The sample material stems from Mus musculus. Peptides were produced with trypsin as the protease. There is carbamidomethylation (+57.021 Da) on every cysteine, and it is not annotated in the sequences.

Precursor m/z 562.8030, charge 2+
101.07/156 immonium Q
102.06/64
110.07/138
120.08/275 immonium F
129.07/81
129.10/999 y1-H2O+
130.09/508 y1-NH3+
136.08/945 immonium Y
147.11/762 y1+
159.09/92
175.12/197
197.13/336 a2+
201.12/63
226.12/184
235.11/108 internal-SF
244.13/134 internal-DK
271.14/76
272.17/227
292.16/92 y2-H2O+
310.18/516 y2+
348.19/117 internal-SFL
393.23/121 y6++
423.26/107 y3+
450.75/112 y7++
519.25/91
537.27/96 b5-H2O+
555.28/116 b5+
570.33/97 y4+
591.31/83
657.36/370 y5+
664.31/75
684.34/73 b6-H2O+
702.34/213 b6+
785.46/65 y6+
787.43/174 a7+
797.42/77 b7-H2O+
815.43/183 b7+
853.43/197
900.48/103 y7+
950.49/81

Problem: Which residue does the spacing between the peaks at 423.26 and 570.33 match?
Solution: Peak-to-peak difference 147.07; matches phenylalanine (F), residue mass 147.07.

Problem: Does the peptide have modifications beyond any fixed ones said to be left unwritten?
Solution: Yes, the peptide carries cyclisation to pyroglutamate on the N-terminus.

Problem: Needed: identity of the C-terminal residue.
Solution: K, that is, lysine.

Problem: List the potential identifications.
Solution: [-17.0265]-QIDKSFLYK
Reliability: confident, 99%

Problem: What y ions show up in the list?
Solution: y1, y2, y3, y4, y5, y6 and y7.

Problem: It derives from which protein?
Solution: Cytochrome P450 4V2 (Cyp4v2, Q9DBW0), residues 117 to 125 (other genes whose proteins hold it: 1).